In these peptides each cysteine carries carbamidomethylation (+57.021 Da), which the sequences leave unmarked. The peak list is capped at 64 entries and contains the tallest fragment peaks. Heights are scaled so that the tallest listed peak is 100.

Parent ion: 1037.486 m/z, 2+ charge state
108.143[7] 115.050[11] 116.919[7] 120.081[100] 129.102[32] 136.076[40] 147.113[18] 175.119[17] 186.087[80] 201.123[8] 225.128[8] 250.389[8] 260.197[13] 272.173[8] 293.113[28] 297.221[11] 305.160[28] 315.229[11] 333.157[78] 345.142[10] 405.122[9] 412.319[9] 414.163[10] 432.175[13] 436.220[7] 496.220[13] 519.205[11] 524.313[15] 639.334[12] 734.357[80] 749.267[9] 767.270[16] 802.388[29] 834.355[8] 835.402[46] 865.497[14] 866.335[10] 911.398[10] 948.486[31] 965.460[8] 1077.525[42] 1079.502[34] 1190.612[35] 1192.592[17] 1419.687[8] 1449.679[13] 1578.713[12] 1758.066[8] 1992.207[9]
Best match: (+43.01)-AAFYEEQINYYDTYIK
Chance of being right: 90%
Alternatives: n/a
Modifications: carbamylation on the N-terminus
Calculated mass: 2072.9367 Da
Share of listed intensity explained: 55%
Source protein: Ras GTPase-activating-like protein IQGAP2 (IQGAP2, Q13576)
Residues: 1432-1447
Taxon: Homo sapiens
Neutral mass: 2072.957 Da
Fragment matches: 120.081 [Imm-F], 186.087 [b2], 333.157 [b3], 136.076 [Imm-Y], 1079.502 [y8], 129.102 [y1-H2O], 802.388 [y6], 293.113 [int(YE)], 305.160 [a3], 147.113 [y1], 1192.592 [y9], 524.313 [y4], 260.197 [y2], 496.220 [b4], 1449.679 [y11], 1578.713 [y12], 639.334 [y5], 115.050 [b1], 965.460 [y7]

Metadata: Organism(s): Homo sapiens. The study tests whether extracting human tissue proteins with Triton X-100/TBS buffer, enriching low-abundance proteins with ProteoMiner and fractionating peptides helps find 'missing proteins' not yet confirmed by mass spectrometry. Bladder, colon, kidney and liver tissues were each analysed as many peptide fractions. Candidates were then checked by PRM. Recorded for this sample: material: liver tissue; method: LC-MS/MS, Q Exactive HF. Proteins were cut into peptides with trypsin. The technique used to fragment the peptides was HCD.